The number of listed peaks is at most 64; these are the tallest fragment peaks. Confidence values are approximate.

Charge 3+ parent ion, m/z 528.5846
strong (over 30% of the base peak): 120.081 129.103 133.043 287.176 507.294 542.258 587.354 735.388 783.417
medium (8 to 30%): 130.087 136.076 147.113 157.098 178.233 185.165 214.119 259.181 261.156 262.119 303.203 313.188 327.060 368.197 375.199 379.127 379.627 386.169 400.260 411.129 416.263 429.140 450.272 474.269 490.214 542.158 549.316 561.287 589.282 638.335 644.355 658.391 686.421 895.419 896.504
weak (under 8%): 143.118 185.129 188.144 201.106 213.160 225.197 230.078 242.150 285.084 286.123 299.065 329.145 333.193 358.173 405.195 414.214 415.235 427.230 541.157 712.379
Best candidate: (+57.02)-VGVNDFC(+57.02)PMGFGVK (prob. 90%)
Elemental formula: C70H106N18O20S2
Error: +3.0 ppm
Bonds covered: 12 of 13
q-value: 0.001
Protein: Biglycan (BGN, P21810)
Protein positions: 315-328
Organism: Homo sapiens
Residues whose order the peaks leave open: G12-V13
Fragment matches: 147.113 [y1], 303.203 [y3], 450.272 [y4], 507.294 [y5], 638.335 [y6], 735.388 [y7], 368.197 [y7²⁺], 895.419 [y8], 157.098 [b1], 214.119 [b2], 313.188 [b3], 427.230 [b4], 542.258 [b5], 130.087 [y1-NH3], 129.103 [a1], 230.078 [int. ND], 262.119 [int. GFG], 286.123 [int. PMG], 329.145 [int. VND], 386.169 [int. GVND], 490.214 [int. PMGFG], 589.282 [int. PMGFGV], 120.081 [F immonium], 133.043 [C(cam) immonium]

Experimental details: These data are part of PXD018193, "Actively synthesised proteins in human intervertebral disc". Species of origin: Homo sapiens. The sample: material: annulus fibrosus; clinical group: adolescent idiopathic scoliosis (young, non-degenerated); treatment: ex vivo explant culture with heavy arginine and lysine in hypoxia (1% oxygen); time: 7 days; medium: arginine- and lysine-free alpha-MEM with 10% dialysed FBS, Arg6 and Lys4. Enzyme used for proteolysis: trypsin. The instrument in this experiment was Orbitrap Fusion Lumos; ions were fragmented by HCD.